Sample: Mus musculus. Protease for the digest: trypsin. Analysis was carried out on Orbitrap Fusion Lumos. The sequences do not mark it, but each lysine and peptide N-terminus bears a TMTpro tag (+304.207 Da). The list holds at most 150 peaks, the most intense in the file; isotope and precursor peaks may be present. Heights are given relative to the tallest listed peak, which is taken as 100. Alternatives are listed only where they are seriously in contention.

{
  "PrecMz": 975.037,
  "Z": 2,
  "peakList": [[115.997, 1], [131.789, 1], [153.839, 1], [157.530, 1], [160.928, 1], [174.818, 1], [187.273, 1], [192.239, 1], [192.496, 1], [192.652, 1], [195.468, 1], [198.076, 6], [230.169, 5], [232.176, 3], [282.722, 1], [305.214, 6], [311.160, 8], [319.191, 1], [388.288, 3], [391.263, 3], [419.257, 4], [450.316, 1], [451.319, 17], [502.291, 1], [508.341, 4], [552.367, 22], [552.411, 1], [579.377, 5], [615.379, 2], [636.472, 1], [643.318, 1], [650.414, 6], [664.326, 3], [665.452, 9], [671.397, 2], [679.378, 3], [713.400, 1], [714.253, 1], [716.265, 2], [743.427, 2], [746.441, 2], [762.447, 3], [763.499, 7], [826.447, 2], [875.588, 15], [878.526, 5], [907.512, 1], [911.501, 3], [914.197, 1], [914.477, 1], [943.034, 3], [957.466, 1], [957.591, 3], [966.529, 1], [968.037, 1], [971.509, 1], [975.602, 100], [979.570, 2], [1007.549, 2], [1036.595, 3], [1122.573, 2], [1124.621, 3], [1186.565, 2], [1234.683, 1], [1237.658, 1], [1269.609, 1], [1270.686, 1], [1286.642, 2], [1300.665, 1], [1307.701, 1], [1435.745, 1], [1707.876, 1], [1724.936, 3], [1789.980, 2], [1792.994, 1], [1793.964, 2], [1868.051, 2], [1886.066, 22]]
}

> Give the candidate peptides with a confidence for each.
NM(+15.99)LFSGTN(+0.98)IAAGK
Confidence: 0.99

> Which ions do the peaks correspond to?
305.214 = tag ion; 391.263 = a1; 419.257 = b1; 451.319 = y1; 502.291 = b2-CH4SO; 508.341 = y2; 579.377 = y3; 615.379 = b3-CH4SO; 650.414 = y4; 679.378 = b3; 762.447 = b4-CH4SO; 763.499 = y5; 826.447 = b4; 878.526 = y6; 943.034 = p-CH4SO 2+; 966.529 = p-NH3 2+; 979.570 = y7; 1007.549 = b7-CH4SO; 1036.595 = y8; 1122.573 = b8-CH4SO; 1186.565 = b8; 1270.686 = y10

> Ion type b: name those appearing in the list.
b1, b3, b4 and b8.

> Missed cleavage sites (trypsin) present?
It has none.

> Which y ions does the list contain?
y1, y2, y3, y4, y5, y6, y7, y8 and y10.

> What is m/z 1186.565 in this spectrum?
m/z 1186.565 represents b8, namely the first 8 residues (NMLFSGTN), charge 1+.